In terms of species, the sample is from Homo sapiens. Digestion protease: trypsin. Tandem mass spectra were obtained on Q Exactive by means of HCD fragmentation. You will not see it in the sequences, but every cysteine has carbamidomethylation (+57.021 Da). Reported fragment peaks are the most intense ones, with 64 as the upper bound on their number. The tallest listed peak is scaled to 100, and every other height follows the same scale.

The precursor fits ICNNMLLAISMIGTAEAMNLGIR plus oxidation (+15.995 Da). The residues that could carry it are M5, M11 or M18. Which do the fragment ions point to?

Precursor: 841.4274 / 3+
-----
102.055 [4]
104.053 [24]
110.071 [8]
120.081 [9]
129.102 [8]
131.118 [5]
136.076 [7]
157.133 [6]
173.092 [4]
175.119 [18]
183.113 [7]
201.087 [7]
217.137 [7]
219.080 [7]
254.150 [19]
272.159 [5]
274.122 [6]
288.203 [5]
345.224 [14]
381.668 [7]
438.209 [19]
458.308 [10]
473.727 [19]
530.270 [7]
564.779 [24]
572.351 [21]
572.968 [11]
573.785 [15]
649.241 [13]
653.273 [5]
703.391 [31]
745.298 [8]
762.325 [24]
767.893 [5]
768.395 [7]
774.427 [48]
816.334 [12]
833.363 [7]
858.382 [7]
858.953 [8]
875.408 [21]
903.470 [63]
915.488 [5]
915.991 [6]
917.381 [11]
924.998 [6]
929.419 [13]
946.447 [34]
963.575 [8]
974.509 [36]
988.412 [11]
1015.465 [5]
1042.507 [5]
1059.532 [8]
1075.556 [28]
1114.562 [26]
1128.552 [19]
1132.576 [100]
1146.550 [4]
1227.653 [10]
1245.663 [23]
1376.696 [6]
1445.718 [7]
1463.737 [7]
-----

Modified at M5: ICNNM[+15.9949]LLAISMIGTAEAMNLGIR. Localization to M5 is in line with b6 at 762.325, b7 at 875.408 and b8 at 946.447; localization to M11 is not. Looking at y7 at 774.427, y8 at 903.470 and y11 at 1132.576, the match is with M5, not with M18.

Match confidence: 0.99
Fragment assignments: {"imm. E": 102.06, "imm. M": 104.05, "int(TA)": 173.09, "y1": 175.12, "int(AE)": 201.09, "int(SM)": 219.08, "int(AIS-18)": 254.15, "int(AIS)": 272.16, "b2": 274.12, "y2": 288.20, "y3": 345.22, "y4": 458.31, "y5": 572.35, "b5": 649.24, "y6": 703.39, "b6-17": 745.30, "b6": 762.33, "y7": 774.43, "b7-17": 858.38, "b7": 875.41, "y8": 903.47, "b8-17": 929.42, "b8": 946.45, "y9": 974.51, "b9-17": 1042.51, "b9": 1059.53, "y10": 1075.56, "y11-18": 1114.56, "b10-18": 1128.55, "y11": 1132.58, "y12-18": 1227.65, "y12": 1245.66, "y13": 1376.70, "y14-18": 1445.72, "y14": 1463.74}